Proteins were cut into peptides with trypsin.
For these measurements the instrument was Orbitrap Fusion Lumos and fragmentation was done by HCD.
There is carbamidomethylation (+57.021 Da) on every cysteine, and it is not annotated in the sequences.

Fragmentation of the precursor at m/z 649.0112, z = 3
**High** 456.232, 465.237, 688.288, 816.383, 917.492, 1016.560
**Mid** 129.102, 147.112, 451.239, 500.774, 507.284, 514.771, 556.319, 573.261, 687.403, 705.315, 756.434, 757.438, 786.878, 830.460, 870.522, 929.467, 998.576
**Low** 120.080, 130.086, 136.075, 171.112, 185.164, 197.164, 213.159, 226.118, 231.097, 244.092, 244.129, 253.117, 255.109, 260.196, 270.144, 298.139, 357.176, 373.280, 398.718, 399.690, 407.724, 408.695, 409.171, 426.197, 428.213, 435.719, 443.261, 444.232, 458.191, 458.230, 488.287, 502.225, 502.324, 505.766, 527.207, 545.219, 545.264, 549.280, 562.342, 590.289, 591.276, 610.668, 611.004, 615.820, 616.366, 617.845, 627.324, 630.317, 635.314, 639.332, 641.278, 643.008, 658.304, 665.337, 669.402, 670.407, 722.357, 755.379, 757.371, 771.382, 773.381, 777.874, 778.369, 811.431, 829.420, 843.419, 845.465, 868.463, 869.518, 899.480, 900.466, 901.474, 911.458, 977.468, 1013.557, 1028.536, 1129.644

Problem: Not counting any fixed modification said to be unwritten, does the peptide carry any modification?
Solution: Yes, it is modified: methylation on E11.

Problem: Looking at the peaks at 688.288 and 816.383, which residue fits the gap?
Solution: The residue mass of lysine (K) is 128.095, which matches the gap of 128.095.

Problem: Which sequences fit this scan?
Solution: DRETADKLVSE[+14.0157]ANELIK
Certainty: high, 90%

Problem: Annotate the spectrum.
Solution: 147.112 y1, 260.196 y2, 373.280 y3, 502.324 y4, 616.366 y5, 687.403 y6, 830.460 y7, 917.492 y8, 1016.560 y9, 1129.644 y10, 610.668 y16³⁺, 502.225 b4, 573.261 b5, 688.288 b6, 816.383 b7, 408.695 b7²⁺, 929.467 b8, 465.237 b8²⁺, 1028.536 b9, 514.771 b9²⁺, 665.337 b12²⁺, 722.357 b13²⁺, 786.878 b14²⁺, 843.419 b15²⁺, 129.102 y1-H2O, 130.086 y1-NH3, 899.480 y8-H2O, 900.466 y8-NH3, 556.319 y10-H2O²⁺, 255.109 b2-NH3, 399.690 b7-H2O²⁺, 911.458 b8-H2O, 456.232 b8-H2O²⁺, 505.766 b9-H2O²⁺, 549.280 b10-H2O²⁺, 777.874 b14-H2O²⁺, 778.369 b14-NH3²⁺, 545.264 a5, 901.474 a8, 643.008 parent-H2O³⁺, 185.164 internal LV-CO, 213.159 internal LV, 231.097 internal ET, 244.092 internal NE, 244.129 internal DK, 357.176 internal NEL, 428.213 internal ANEL, 611.004 y16³⁺ iso1